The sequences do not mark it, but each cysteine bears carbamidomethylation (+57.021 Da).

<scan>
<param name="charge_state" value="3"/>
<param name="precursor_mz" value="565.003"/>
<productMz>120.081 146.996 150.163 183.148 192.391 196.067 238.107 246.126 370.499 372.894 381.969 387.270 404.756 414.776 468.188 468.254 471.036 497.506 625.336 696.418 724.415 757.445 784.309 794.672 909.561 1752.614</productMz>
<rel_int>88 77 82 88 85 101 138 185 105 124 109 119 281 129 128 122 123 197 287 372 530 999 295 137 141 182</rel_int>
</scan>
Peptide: SRPAAAAVLVPLCLVR
Confidence: fairly high
Not ruled out: n/a
Elemental formula: C75H133N23O19S
Monoisotopic mass: 1691.9869 Da
Intensity explained: 44%
Bonds covered: 4 of 15
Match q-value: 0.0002
Species: Mus musculus
Matched peaks:
387.27,y3
625.34,b7
696.42,a8
724.42,b8
757.45,y6

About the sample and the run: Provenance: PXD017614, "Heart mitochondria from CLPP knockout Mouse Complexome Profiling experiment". The sample originates from Mus musculus. Protease: trypsin. Acquisition instrument: Q Exactive. Multiply charged fragments may be listed at their singly charged m/z, since the data were charge-deconvoluted.